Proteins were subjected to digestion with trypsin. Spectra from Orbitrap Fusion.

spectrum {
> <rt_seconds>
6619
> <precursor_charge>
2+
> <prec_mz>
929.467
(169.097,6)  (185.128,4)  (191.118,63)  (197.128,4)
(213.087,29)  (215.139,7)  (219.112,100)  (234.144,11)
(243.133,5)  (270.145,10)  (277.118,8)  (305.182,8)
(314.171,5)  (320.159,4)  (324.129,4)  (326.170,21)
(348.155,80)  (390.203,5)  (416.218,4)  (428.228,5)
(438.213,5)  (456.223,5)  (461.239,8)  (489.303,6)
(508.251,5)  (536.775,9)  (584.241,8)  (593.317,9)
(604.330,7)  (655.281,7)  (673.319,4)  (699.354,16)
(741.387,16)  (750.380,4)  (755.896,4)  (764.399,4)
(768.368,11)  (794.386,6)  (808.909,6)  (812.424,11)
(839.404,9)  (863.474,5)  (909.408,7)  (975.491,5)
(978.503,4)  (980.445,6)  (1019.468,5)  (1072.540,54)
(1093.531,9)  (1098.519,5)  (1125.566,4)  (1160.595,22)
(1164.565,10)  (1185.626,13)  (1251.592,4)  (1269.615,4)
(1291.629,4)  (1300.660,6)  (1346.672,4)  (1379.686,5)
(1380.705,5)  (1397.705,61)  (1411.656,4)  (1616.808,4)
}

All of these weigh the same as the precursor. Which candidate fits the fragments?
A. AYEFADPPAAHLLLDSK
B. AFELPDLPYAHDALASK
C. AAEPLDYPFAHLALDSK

Select B (AFELPDLPYAHDALASK). Number of matched b and y ions: 2 for A, 19 for B and 1 for C.

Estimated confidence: 0.90
Marked peaks:
* 219.112 = b2
* 348.155 = b3
* 191.118 = a2
* 1397.705 = y13
* 1072.540 = y10
* 213.087 = internal PD
* 326.170 = internal LPD
* 741.387 = y7
* 699.354 = y13 2+
* 1185.626 = y11
* 234.144 = y2
* 812.424 = y8
* 593.317 = y11 2+
* 536.775 = y10 2+
* 461.239 = b4
* 584.241 = internal PYAHD
* 305.182 = y3
* 277.118 = internal FE
* 604.330 = y6
* 655.281 = internal PYAHDA
* 215.139 = internal EL-CO
* 1300.660 = y12
* 489.303 = y5
* 243.133 = internal EL
* 1379.686 = y13-H2O
* 390.203 = internal FEL
* 975.491 = y9
* 185.128 = internal AL
* 673.319 = b6
* 320.159 = a3
* 324.129 = internal AHD
* 755.896 = y14 2+
Probably co-isolated: DFGGAGNDFDVNTFNLR (2+, m/z 929.92): y6 764.399, y7 863.474, y8 978.503, y9 1125.566, y12 1411.656